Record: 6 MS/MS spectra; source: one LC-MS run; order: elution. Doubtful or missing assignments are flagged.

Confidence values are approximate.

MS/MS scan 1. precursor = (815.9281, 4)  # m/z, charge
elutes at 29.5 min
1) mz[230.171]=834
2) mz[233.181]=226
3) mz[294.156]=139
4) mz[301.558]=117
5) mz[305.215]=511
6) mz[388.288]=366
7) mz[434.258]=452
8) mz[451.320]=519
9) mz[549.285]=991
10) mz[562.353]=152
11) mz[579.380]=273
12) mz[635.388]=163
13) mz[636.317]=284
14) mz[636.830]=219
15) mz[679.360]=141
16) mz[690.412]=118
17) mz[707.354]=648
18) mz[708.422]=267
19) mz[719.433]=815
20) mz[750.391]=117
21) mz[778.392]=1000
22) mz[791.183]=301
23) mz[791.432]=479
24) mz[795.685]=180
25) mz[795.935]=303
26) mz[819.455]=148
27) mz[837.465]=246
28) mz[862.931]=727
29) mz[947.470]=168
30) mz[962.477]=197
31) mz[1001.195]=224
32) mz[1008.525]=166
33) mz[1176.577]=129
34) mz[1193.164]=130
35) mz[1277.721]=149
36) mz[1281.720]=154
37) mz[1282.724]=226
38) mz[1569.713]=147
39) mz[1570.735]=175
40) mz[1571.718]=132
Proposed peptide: (+304.21)-EN(+0.98)S(+79.97)AAPSPGRPQSASPAK(+304.21)EEQK(+304.21) picked at isotope +1, probable, 90%
Modified residues: a TMTpro tag on the N-terminus, deamidation on N2, phosphorylation on S3, a TMTpro tag on K18 and a TMTpro tag on K22 | Molecular formula: C117[13C]21H227N32[15N]6O49P | Matched intensity: 49%
Fragment annotation: 451.32 is y_1, 579.38 is y_2, 708.42 is y_3, 837.47 is y_4, 635.39 is y_5++, 719.43 is y_7++, 434.26 is b_1, 549.29 is b_2, 562.35 is y_2-NH3, 690.41 is y_3-H2O, 819.46 is y_4-H2O, 1193.16 is y_17-NH3++, 862.93 is b_15-H3PO4++, 791.18 is prec-H3PO4++++, 305.22 is tag ion, 791.43 is prec-H3PO4++++ isotope

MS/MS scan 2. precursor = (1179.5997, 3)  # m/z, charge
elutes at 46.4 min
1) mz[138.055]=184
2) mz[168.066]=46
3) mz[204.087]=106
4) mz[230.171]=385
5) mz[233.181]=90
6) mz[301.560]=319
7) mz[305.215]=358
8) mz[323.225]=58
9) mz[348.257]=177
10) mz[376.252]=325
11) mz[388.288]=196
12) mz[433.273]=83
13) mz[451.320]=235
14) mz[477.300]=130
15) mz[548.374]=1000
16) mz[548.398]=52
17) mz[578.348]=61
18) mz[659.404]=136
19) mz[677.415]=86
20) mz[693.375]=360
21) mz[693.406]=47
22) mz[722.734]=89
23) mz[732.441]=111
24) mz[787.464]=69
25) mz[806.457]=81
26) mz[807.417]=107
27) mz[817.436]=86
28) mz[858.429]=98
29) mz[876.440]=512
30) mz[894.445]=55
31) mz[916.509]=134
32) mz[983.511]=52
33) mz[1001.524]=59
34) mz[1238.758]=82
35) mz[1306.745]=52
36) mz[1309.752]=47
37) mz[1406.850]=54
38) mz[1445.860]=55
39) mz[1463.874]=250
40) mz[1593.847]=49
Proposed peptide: (+304.21)-ATTDNS(+79.97)PSS(+79.97)K(+304.21)AEDGPAK(+304.21)EEPK(+304.21) picked at isotope +1, outside chance, 35%; or (+304.21)-ATTDNS(+79.97)PS(+79.97)SK(+304.21)AEDGPAK(+304.21)EEPK(+304.21) picked at isotope +1, outside chance, 35%; or (+304.21)-ATTDNSPS(+79.97)S(+79.97)K(+304.21)AEDGPAK(+304.21)EEPK(+304.21) picked at isotope +1, outside chance, 30%
The fragments leave the site open.
Fragment annotation (first sequence): 451.32 is y_1, 548.37 is y_2, 677.42 is y_3, 806.46 is y_4, 1238.76 is y_5, 1406.85 is y_7, 1463.87 is y_8, 732.44 is y_8++, 376.25 is b_1, 477.30 is b_2, 578.35 is b_3, 693.38 is b_4, 807.42 is b_5, 659.40 is y_3-H2O, 1445.86 is y_8-H2O, 876.44 is b_6-H3PO4, 348.26 is a_1, 305.22 is tag ion

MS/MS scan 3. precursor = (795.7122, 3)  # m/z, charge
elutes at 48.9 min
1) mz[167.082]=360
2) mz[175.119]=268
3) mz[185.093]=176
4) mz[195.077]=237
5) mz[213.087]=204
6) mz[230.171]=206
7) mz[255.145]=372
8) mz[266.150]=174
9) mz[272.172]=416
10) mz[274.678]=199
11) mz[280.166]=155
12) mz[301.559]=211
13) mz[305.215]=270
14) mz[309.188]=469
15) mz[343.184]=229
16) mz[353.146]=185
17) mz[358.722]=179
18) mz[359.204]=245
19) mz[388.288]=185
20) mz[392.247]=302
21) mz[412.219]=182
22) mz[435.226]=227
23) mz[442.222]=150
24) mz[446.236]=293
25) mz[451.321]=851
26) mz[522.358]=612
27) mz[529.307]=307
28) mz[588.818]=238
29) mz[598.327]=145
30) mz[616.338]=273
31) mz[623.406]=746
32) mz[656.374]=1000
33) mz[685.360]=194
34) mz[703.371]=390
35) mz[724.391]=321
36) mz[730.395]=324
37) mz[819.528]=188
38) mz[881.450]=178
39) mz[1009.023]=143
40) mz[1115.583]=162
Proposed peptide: (+304.21)-SRS(+79.97)VSGASTGLSSS(+79.97)PLSSPR picked at isotope +1, favoured, 65%; or (+304.21)-SRS(+79.97)VSGASTGLSS(+79.97)SPLSSPR picked at isotope +1, outside chance, 15%; or (+304.21)-SRS(+79.97)VSGASTGLS(+79.97)SSPLSSPR picked at isotope +1, outside chance, 10%
The fragments leave the site open.
Fragment annotation (first sequence): 175.12 is y_1, 272.17 is y_2, 359.20 is y_3, 446.24 is y_4, 280.17 is y_5++, 656.37 is y_6, 392.25 is b_1, 274.68 is b_2++, 255.15 is y_2-NH3, 309.19 is b_3-H3PO4++, 358.72 is b_4-H3PO4++, 442.22 is b_5-H2O++, 588.82 is b_10-H3PO4++, 305.22 is tag ion

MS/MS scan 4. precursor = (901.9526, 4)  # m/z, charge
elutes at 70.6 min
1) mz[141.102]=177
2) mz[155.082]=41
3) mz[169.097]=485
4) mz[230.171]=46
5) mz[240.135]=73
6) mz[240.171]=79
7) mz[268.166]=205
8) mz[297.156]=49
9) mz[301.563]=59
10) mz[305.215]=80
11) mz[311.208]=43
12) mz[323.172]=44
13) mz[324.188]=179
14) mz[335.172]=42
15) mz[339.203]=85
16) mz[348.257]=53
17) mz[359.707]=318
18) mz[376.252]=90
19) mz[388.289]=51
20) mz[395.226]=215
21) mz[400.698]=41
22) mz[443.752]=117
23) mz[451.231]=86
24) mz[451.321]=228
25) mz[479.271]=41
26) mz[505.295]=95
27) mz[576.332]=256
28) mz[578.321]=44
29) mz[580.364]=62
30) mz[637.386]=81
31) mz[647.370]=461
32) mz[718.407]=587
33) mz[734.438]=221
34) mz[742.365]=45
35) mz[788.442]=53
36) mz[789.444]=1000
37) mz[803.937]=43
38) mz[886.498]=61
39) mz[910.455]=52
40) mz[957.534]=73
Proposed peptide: (+304.21)-AEAAAAPAVAPGPAQPGHVS(+79.97)PTPATTS(+79.97)PGEK(+304.21) picked at isotope +1, outside chance, 30%; or (+304.21)-AEAAAAPAVAPGPAQPGHVSPT(+79.97)PATTS(+79.97)PGEK(+304.21) picked at isotope +1, outside chance, 20%; or (+304.21)-AEAAAAPAVAPGPAQPGHVS(+79.97)PT(+79.97)PATTSPGEK(+304.21) picked at isotope +1, outside chance, 5%; or (+304.21)-AEAAAAPAVAPGPAQPGHVSPTPATT(+79.97)S(+79.97)PGEK(+304.21) picked at isotope +1, outside chance, 5%
The fragments leave the site open.
Fragment annotation (first sequence): 451.32 is y_1, 580.36 is y_2, 637.39 is y_3, 734.44 is y_4, 376.25 is b_1, 505.30 is b_2, 576.33 is b_3, 647.37 is b_4, 718.41 is b_5, 789.44 is b_6, 886.50 is b_7, 957.53 is b_8, 348.26 is a_1, 141.10 is int AP-CO, 155.08 is int PG, 169.10 is int AP, 240.14 is int AAP, 268.17 is int PAV, 297.16 is int PAQ, 323.17 is int APGP, 339.20 is int APAV, 451.23 is int PGPAQ, 305.22 is tag ion

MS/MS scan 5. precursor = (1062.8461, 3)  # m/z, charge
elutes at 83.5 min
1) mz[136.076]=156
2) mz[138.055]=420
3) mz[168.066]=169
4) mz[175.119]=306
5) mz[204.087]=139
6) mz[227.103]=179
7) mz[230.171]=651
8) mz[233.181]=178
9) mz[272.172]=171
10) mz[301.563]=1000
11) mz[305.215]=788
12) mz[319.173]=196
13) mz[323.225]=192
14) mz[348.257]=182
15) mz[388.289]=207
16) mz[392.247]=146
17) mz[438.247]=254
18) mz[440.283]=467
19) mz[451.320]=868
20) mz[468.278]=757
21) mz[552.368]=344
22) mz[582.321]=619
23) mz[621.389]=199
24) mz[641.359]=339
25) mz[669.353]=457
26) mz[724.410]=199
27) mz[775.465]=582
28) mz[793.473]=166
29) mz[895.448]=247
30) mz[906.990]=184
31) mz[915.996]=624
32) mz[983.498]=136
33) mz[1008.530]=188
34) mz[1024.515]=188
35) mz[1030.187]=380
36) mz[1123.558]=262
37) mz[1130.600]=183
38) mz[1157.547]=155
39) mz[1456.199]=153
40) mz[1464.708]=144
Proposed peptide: (+304.21)-YNSPELDEEGYSIRPEEPGS(+79.97)TK(+304.21) picked at isotope +1, probable, 90%
Modified residues: a TMTpro tag on the N-terminus, phosphorylation on S20 and a TMTpro tag on K22 | Molecular formula: C123[13C]14H212N29[15N]4O51P | Matched intensity: 50%
Fragment annotation: 451.32 is y_1, 552.37 is y_2, 468.28 is b_1, 582.32 is b_2, 669.35 is b_3, 895.45 is b_5, 1008.53 is b_6, 1123.56 is b_7, 621.39 is y_3-H3PO4, 775.47 is y_5-H3PO4, 1130.60 is y_8-H3PO4, 440.28 is a_1, 641.36 is a_3, 227.10 is int PE, 136.08 is Imm-Y, 305.22 is tag ion

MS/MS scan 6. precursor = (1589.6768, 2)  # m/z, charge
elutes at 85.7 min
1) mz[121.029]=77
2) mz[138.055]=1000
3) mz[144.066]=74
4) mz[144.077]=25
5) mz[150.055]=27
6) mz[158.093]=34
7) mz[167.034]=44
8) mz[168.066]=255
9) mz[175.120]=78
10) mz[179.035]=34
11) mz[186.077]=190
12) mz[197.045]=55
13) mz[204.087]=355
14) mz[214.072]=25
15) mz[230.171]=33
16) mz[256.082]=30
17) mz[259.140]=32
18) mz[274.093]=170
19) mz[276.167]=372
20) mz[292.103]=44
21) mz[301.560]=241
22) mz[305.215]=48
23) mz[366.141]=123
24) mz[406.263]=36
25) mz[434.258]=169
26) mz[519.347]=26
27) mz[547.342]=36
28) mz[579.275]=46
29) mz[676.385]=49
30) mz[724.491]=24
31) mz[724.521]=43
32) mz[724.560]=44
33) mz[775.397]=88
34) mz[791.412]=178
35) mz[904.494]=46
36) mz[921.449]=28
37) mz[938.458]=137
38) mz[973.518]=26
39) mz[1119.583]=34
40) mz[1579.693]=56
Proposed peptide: (+304.21)-EIEDLSQS(+79.97)QS(+79.97)PESETDYPVSTDTR picked at isotope +1, outside chance, 30%; or (+304.21)-EIEDLSQSQS(+79.97)PES(+79.97)ETDYPVSTDTR picked at isotope +1, outside chance, 20%; or (+304.21)-EIEDLSQSQS(+79.97)PESET(+79.97)DYPVSTDTR picked at isotope +1, outside chance, 15%; or (+304.21)-EIEDLSQS(+79.97)QSPES(+79.97)ETDYPVSTDTR picked at isotope +1, outside chance, 10%
The fragments leave the site open.
Fragment annotation (first sequence): 175.12 is y_1, 276.17 is y_2, 579.28 is y_5, 775.40 is y_7, 938.46 is y_8, 434.26 is b_1, 547.34 is b_2, 676.39 is b_3, 791.41 is b_4, 904.49 is b_5, 1119.58 is b_7, 158.09 is y_1-NH3, 259.14 is y_2-NH3, 1579.69 is y_14-NH3, 973.52 is b_6-H2O, 406.26 is a_1, 519.35 is a_2, 305.22 is tag ion

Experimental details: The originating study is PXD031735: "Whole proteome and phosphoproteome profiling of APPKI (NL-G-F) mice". The origin of the sample is Mus musculus. Digest: trypsin. Measured on Q Exactive HF (HCD).